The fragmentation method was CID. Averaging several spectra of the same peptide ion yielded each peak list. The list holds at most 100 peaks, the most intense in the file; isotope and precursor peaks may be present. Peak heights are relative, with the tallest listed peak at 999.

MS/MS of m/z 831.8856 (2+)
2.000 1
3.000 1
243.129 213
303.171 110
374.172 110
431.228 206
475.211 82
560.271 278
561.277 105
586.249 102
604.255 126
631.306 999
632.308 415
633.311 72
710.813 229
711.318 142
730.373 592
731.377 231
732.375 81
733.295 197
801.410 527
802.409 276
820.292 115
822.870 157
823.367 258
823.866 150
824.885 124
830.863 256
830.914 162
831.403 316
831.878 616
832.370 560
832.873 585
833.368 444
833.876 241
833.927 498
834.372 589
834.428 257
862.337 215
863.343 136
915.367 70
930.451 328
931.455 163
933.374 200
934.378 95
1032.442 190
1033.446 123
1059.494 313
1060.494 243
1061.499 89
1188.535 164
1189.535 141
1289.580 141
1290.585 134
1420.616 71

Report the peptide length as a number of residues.
14 amino acid residues.

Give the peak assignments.
b_2 243.129
y_2 303.171
b_3 374.172
y_3 431.228
b_4 475.211
y_4 560.271
y_4 13C 561.277
b_5-H2O 586.249
b_5 604.255
y_5 631.306
y_5 13C 632.308
y_5 13C2 633.311
y_12^2+ 710.813
y_12^2+ 13C 711.318
y_6 730.373
y_6 13C 731.377
y_6 13C2 732.375
b_6 733.295
y_7 801.410
y_7 13C 802.409
precursor-H2O^2+ 822.870
precursor-NH3^2+ 823.367
precursor-NH3^2+ 13C 823.866
precursor^2+ 831.878
precursor^2+ 13C 832.370
precursor^2+ 13C2 832.873
precursor^2+ 13C3 833.368
b_7 862.337
b_7 13C 863.343
b_8-H2O 915.367
y_8 930.451
y_8 13C 931.455
b_8 933.374
b_8 13C 934.378
b_9 1032.442
b_9 13C 1033.446
y_9 1059.494
y_9 13C 1060.494
y_9 13C2 1061.499
y_10 1188.535
y_10 13C 1189.535
y_11 1289.580
y_11 13C 1290.585
y_12 1420.616

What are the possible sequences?
  IEMTEEEAVAEQQR: 0.99

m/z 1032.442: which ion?
Assignment for m/z 1032.442: b_9, i.e. the first 9 residues (IEMTEEEAV), charge 1+.

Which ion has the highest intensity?
At m/z 631.306: y_5, corresponding to the last 5 residues (AEQQR), charge 1+.

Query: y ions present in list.
y2, y3, y4, y5, y6, y7, y8, y9, y10, y11 and y12.

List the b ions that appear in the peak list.
b2, b3, b4, b5, b6, b7, b8 and b9.